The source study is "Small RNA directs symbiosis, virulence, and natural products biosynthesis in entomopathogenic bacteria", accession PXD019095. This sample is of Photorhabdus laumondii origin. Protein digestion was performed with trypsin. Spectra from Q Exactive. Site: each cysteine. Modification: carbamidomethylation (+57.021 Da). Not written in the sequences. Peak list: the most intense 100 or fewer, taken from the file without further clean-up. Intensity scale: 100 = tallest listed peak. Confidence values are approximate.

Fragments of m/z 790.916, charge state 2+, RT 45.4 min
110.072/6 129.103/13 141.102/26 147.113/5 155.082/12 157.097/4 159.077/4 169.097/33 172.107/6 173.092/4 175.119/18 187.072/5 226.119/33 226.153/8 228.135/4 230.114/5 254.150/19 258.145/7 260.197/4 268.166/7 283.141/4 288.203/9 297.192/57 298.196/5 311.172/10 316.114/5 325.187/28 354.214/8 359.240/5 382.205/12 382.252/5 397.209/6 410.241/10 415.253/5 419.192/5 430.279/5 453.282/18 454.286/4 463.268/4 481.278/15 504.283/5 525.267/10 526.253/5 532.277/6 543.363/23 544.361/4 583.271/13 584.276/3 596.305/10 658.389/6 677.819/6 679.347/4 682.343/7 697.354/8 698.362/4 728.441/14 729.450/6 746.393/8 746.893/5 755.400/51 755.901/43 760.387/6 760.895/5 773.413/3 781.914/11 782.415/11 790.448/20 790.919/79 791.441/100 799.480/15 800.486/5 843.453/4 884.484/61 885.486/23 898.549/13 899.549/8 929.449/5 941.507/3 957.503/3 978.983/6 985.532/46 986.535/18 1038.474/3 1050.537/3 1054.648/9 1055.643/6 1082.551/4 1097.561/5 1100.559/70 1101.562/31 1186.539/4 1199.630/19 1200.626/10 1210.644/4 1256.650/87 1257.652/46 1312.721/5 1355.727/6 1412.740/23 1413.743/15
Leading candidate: APGVGVDTPEDLAAIR
Reliability: secure, 99%
Other candidates: nothing close
From protein: 3-deoxy-manno-octulosonate cytidylyltransferase (kdsB, Q7N6C2)
Residues: 228-243
Taxon: Photorhabdus laumondii
Neutral mass: 1579.817 Da
Stretches of unproven order: P9-E10
Peak identities: y(12) at 1256.650, precursor^2 at 790.919, y(10) at 1100.559, y(8) at 884.484, a(4) at 297.192, y(15)^2 at 755.400, y(12) isotope at 1257.652, y(9) at 985.532, y(15)^2 isotope at 755.901, b(2) at 169.097, b(3) at 226.119, y(10) isotope at 1101.562, b(4) at 325.187, a(2) at 141.102, y(14) at 1412.740, y(5) at 543.363, y(8) isotope at 885.486, y(11) at 1199.630, int PGV at 254.150, y(9) isotope at 986.535, y(1) at 175.119, a(6) at 453.282, b(6) at 481.278, y(14) isotope at 1413.743, int GV-28 at 129.103, int PG at 155.082, b(5) at 382.205, precursor-18^2 isotope at 782.415, precursor-18^2 at 781.914, y(11) isotope at 1200.626, int PGVGVD at 525.267, int PGVGV at 410.241, b(7) at 596.305, int PGVG at 311.172, y(2) at 288.203, b(8) at 697.354, y(15)-18^2 at 746.393, a(5) at 354.214, y(6) at 658.389, y(13) at 1355.727, y(4) at 430.279, a(4) isotope at 298.196, int PEDLA at 526.253, y(3) at 359.240, y(15)-18^2 isotope at 746.893, b(8) isotope at 698.362, int GV at 157.097, b(8)-18 at 679.347, y(10)-18 at 1082.551, y(5) isotope at 544.361, b(6)-18 at 463.268, a(6) isotope at 454.286, b(11) at 1038.474